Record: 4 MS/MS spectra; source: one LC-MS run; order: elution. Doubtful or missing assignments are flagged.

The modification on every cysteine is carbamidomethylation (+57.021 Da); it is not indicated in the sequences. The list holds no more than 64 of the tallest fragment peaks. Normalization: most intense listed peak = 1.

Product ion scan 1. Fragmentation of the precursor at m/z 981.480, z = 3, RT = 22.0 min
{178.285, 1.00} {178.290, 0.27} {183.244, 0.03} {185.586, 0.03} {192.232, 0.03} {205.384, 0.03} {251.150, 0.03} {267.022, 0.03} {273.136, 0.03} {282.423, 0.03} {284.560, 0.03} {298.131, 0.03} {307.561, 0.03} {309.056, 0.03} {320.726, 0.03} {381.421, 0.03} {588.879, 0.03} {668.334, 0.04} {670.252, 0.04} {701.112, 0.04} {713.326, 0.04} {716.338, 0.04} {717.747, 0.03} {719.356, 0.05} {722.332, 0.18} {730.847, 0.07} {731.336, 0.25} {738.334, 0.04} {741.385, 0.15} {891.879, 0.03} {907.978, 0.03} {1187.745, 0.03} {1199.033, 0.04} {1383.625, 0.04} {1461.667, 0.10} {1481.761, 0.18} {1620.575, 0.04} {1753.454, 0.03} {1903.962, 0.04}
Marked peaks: -
Rank 1: no confident match
Neutral mass: 2941.418 Da

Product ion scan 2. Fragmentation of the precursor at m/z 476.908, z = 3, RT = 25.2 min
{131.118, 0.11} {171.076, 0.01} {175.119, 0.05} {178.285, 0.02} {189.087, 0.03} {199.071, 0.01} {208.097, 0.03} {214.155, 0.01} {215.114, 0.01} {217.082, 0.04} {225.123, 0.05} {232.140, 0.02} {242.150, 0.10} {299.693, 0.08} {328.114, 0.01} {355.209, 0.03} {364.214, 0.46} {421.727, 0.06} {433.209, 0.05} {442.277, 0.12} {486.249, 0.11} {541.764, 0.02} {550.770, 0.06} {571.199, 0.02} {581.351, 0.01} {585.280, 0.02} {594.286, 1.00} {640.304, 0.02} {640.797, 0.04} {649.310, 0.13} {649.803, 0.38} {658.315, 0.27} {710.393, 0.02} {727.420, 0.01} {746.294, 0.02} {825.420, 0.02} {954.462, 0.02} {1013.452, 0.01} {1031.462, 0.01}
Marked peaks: -
Rank 1: not identified
Neutral mass: 1427.702 Da

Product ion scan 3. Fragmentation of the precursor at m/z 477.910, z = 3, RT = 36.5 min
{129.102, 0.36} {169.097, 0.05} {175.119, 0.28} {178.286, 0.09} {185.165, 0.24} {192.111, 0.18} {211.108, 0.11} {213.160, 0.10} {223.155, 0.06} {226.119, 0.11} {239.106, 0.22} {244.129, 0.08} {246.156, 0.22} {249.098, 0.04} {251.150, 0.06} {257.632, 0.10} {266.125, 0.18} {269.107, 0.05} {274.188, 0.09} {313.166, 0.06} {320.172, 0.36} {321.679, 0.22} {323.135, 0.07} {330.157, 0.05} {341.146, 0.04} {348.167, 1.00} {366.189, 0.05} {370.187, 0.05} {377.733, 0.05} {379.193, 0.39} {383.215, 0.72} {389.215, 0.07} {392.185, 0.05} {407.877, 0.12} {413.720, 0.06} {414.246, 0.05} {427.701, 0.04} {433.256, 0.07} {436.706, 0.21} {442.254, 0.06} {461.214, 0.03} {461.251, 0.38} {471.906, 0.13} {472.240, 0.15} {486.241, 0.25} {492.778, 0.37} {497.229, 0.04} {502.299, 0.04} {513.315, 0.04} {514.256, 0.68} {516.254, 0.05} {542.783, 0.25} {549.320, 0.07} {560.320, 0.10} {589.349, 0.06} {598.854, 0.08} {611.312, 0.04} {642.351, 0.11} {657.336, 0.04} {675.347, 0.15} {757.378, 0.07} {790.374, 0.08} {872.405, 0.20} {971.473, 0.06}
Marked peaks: -
Rank 1: none found
Neutral mass: 1430.708 Da

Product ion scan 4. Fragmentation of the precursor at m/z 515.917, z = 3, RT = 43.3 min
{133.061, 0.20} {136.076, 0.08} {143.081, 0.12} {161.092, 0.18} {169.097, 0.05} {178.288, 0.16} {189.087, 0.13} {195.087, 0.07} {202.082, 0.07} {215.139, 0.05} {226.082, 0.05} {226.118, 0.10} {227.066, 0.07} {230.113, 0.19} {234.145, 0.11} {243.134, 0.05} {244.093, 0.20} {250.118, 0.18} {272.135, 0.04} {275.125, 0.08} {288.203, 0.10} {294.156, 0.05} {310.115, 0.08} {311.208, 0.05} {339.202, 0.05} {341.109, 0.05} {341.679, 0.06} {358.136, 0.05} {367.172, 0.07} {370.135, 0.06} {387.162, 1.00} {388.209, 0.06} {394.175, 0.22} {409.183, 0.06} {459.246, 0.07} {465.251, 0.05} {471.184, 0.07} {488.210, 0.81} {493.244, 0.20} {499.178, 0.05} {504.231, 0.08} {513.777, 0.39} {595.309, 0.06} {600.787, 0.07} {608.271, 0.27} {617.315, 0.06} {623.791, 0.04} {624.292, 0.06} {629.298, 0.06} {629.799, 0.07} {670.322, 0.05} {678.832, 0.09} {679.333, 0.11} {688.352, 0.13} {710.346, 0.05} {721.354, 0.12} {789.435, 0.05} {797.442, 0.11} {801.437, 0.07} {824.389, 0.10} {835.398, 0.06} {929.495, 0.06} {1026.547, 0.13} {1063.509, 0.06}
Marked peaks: -
Rank 1: unknown
Neutral mass: 1544.729 Da

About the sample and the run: The analysed material came from Escherichia coli. Anti-FLAG pulldown with TEV elution; sulfo-SDA crosslinking (50-1000 µM) with UV stimulation at 365 nm; LysC/trypsin digestion; Superdex peptide SEC fractionation; nanoLC on 50 cm EASY-Spray C18; Orbitrap Fusion Lumos DDA with HCD; xiSEARCH. The sample: run type: fraction series; strain: K12; material: affinity pull-down eluate from cell lysate; genotype: SPA-tagged rpoB; treatment: anti-FLAG pull-down, bait RpoB; extract: sulfo-SDA crosslinked tryptic peptides, peptide size exclusion fraction; fraction: SEC fraction 11. Cleaved with trypsin. Recorded on Orbitrap Fusion Lumos.